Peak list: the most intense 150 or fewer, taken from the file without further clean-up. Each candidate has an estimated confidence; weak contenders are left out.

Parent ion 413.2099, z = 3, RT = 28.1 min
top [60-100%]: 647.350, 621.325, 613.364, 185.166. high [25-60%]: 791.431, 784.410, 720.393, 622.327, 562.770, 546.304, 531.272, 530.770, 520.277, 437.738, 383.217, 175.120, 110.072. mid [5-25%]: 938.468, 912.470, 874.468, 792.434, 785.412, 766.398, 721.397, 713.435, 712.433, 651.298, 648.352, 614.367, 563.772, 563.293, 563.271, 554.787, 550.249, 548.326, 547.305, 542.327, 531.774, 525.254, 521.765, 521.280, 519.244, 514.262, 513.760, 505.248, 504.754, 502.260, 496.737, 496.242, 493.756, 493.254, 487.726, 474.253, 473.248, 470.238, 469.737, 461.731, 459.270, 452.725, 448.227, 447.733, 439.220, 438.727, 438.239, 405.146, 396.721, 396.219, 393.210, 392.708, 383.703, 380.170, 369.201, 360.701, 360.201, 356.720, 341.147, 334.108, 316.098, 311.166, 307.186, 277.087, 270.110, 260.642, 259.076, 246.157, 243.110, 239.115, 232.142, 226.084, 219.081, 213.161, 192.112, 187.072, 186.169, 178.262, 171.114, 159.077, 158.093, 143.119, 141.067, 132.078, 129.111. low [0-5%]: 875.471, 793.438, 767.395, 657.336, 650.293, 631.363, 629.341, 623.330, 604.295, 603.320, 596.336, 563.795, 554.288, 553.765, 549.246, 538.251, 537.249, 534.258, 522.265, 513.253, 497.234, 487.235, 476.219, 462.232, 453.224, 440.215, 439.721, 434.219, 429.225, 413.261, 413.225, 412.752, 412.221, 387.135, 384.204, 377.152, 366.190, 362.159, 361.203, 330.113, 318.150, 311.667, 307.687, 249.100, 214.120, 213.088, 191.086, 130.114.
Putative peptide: IGEM(ox)AVTHHAR
How sure: 99%
Mods: oxidation on M4
Molecular formula: C51H84N18O16S
Precursor error: +3.7 ppm
Intensity explained: 44%
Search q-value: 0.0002
From protein: Probable glycosyltransferase protein (RHE_CH01319, Q2KAL2)
Organism: Rhizobium etli
Residues whose order the peaks leave open: none
Fragment matches: 175.120 (y1), 246.157 (y2), 383.217 (y3), 192.112 (y3++), 520.277 (y4), 260.642 (y4++), 621.325 (y5), 311.166 (y5++), 720.393 (y6), 791.431 (y7), 396.219 (y7++), 938.468 (y8), 469.737 (y8++), 534.258 (y9++), 562.770 (y10++), 171.114 (b2), 496.737 (b9++), 158.093 (y1-NH3), 366.190 (y3-NH3), 603.320 (y5-H2O), 604.295 (y5-NH3), 874.468 (y8-CH4SO), 437.738 (y8-CH4SO++), 502.260 (y9-CH4SO++), 525.254 (y9-H2O++), 530.770 (y10-CH4SO++), 553.765 (y10-H2O++), 143.119 (a2), 316.098 (int(GEM(ox)-H2O)), 318.150 (int(M(ox)AV)), 334.108 (int(GEM(ox))), 405.146 (int(GEM(ox)A)), 110.072 (immonium H), 311.667 (y5++ M+1), 396.721 (y7++ M+1), 438.239 (y8-CH4SO++ M+1), 470.238 (y8++ M+1), 497.234 (b9++ M+1), 521.280 (y4 M+1), 531.272 (y10-CH4SO++ M+1), 531.774 (y10-CH4SO++ M+2), 563.271 (y10++ M+1), 563.772 (y10++ M+2), 622.327 (y5 M+1), 623.330 (y5 M+2), 721.397 (y6 M+1), 792.434 (y7 M+1), 793.438 (y7 M+2), 875.471 (y8-CH4SO M+1)
Probable co-eluting peptide: IVNQHTSVQGR (3+), giving 213.161 (b2), 232.142 (y2), 360.201 (y3), 459.270 (y4), 546.304 (y5), 647.350 (y6), 784.410 (y7), 912.470 (y8)

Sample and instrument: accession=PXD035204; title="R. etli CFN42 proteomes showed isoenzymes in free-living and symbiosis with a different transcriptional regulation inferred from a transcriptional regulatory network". The sample was taken from Rhizobium etli CFN 42. The sample: strain: CFN42; material: bacteroids from root nodules; setting: symbiosis with Phaseolus vulgaris; time: 18 days post-inoculation. Proteolysis: trypsin. Instrument used: LTQ. Fragmentation used: HCD.